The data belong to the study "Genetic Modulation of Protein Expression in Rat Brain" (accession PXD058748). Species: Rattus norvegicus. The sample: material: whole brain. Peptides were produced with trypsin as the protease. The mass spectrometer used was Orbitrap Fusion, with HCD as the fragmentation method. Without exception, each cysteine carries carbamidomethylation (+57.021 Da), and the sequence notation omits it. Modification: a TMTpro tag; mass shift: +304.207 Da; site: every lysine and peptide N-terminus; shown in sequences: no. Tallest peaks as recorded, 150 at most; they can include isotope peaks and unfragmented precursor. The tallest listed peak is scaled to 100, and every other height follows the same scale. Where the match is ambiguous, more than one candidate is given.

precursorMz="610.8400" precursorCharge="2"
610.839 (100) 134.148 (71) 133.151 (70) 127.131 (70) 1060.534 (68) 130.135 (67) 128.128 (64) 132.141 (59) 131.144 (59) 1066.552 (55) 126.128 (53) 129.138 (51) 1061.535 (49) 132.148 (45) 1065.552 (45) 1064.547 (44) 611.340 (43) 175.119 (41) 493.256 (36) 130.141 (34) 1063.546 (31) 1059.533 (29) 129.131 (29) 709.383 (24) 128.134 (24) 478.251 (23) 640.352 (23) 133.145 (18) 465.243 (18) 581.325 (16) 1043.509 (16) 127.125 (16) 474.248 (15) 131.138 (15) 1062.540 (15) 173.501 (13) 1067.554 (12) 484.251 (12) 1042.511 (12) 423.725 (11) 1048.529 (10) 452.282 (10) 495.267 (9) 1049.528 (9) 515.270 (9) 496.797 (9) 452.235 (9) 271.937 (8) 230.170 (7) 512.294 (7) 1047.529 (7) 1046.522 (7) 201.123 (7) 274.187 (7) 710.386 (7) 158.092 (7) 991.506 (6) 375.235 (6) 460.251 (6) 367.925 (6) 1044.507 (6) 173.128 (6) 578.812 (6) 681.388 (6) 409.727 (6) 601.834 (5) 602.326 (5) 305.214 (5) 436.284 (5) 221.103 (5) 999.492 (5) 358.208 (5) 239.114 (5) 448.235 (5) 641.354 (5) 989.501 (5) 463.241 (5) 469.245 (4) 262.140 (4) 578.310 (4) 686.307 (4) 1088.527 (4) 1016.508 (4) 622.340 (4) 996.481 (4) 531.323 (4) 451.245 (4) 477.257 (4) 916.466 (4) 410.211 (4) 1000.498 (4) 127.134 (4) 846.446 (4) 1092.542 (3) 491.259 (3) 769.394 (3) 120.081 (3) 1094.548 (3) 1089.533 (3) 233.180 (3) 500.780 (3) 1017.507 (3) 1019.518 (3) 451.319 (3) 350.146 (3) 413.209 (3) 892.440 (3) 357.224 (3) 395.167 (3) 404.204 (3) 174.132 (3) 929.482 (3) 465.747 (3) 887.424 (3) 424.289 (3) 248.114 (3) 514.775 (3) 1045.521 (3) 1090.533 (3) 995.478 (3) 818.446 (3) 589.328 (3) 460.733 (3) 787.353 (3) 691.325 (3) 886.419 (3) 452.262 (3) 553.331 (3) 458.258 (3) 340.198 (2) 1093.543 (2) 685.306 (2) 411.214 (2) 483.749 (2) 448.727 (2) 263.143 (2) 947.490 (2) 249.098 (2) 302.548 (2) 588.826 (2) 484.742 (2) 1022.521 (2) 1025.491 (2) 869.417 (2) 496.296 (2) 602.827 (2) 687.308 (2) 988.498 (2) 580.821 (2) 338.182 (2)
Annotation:
- immonium F, 120.081
- tag reporter, 126.128
- tag reporter, 127.125
- tag reporter, 127.131
- tag reporter, 127.134
- tag reporter, 128.128
- tag reporter, 128.134
- tag reporter, 129.131
- tag reporter, 129.138
- tag reporter, 130.135
- tag reporter, 130.141
- tag reporter, 131.138
- tag reporter, 131.144
- tag reporter, 132.141
- tag reporter, 132.148
- tag reporter, 133.145
- tag reporter, 133.151
- tag reporter, 134.148
- y1-NH3, 158.092
- y1, 175.119
- y2, 274.187
- whole tag, 305.214
- HTV internal, 338.182
- y3-H2O, 357.224
- y3-NH3, 358.208
- y3, 375.235
- EQH internal, 395.167
- b4^2+, 423.725
- a1, 424.289
- b1, 452.282
- b5-H2O^2+, 465.243
- b5-H2O^2+ 13C, 465.747
- b5^2+, 474.248
- y4-NH3, 495.267
- y4, 512.294
- b6-H2O^2+, 514.775
- b6-NH3^2+, 515.270
- a2, 553.331
- b2, 581.325
- precursor-H2O^2+, 601.834
- precursor-NH3^2+, 602.326
- precursor-NH3^2+ 13C, 602.827
- precursor^2+, 610.839
- precursor^2+ 13C, 611.340
- y5-H2O, 622.340
- y5, 640.352
- y5 13C, 641.354
- a3, 681.388
- b3, 709.383
- b3 13C, 710.386
- y6, 769.394
- a4, 818.446
- b4, 846.446
- b5-H2O, 929.482
- b5, 947.490
Possible identities: {"FEQHTVR": "99%"}
Bond coverage: 6 of 6
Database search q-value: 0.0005
Source protein: Mitofusin-2 (Mfn2, Q8R500)
Protein's organism: Rattus norvegicus